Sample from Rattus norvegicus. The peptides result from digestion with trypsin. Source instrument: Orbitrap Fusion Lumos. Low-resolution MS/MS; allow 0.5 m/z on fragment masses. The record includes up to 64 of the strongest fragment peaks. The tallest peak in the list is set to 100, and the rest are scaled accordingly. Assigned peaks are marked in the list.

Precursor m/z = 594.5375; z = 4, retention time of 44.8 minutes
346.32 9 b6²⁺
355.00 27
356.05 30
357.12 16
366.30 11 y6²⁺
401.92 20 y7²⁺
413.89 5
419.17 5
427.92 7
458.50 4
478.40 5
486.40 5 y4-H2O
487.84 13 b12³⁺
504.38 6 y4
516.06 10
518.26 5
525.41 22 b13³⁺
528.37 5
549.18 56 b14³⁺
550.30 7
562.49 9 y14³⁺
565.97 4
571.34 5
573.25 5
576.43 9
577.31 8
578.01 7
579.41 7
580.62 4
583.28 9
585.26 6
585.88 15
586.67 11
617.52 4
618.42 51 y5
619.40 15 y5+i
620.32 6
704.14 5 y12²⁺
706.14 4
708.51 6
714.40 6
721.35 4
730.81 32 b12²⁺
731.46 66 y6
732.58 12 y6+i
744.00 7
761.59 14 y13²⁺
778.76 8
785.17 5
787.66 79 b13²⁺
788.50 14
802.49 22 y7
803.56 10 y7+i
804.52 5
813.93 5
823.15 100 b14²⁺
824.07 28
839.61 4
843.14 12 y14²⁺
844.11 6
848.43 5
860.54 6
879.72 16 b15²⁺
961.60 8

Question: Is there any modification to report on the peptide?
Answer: None.

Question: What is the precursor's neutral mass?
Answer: 2374.121 Da; that is (m/z − 1.00728) times 4.

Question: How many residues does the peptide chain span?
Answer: 20 residues in total.

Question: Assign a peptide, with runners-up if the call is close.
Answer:
* GYRQDAYDGRDYIALNEDLK 0.99

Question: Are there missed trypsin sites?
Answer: 2, after R3 and R10.

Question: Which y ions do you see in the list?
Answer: y4, y5, y6, y7, y12, y13 and y14.

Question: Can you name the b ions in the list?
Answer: b6, b12, b13, b14 and b15.